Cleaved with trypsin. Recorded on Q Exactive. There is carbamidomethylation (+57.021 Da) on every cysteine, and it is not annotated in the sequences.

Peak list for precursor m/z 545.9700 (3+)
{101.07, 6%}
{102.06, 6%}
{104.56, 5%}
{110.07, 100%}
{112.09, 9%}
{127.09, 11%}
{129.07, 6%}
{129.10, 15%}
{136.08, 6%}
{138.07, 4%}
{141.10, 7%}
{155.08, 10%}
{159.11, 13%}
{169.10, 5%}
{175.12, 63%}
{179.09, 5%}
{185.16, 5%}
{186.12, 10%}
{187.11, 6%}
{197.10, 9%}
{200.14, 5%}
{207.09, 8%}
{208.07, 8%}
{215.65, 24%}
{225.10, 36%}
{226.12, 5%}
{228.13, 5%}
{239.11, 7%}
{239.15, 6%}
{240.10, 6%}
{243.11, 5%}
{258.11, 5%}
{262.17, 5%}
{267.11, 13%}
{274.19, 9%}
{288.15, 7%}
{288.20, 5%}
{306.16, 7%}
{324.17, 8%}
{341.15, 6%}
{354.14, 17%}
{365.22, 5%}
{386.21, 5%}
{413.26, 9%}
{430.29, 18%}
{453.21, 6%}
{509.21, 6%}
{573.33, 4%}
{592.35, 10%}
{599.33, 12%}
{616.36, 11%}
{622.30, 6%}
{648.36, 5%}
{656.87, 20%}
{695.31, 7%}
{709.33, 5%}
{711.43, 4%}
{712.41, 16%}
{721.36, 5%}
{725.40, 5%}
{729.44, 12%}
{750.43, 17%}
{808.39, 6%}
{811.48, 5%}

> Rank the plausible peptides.
VSHEQNLVLADVRR
How sure: 0.99

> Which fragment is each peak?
[(110.07, "immonium H"), (175.12, "y1"), (225.10, "internal-SH"), (215.65, "y3^2"), (656.87, "y11^2"), (430.29, "y3"), (354.14, "internal-SHE"), (712.41, "y6-NH3"), (267.11, "internal-HE"), (159.11, "a2"), (599.33, "y5-NH3"), (729.44, "y6"), (616.36, "y5"), (592.35, "y10^2"), (112.09, "immonium R-NH3"), (413.26, "y3-NH3"), (197.10, "internal-SH-CO"), (324.17, "b3"), (207.09, "internal-SH-H2O"), (306.16, "b3-H2O"), (239.11, "internal-HE-CO"), (695.31, "b6"), (101.07, "immonium Q"), (187.11, "b2"), (453.21, "b4"), (808.39, "b7"), (102.06, "immonium E"), (509.21, "internal-HEQN"), (240.10, "internal-EQ-H2O"), (725.40, "y12^2"), (228.13, "internal-NL"), (811.48, "y7-NH3"), (258.11, "internal-EQ"), (169.10, "b2-H2O"), (365.22, "y6^2"), (648.36, "y11-NH3^2"), (243.11, "internal-QN"), (200.14, "internal-NL-CO"), (711.43, "y6-H2O")]

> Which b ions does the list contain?
b2, b3, b4, b6 and b7.

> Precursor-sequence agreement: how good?
Calculation gives m/z 545.9690, hence an error of +1.8 ppm.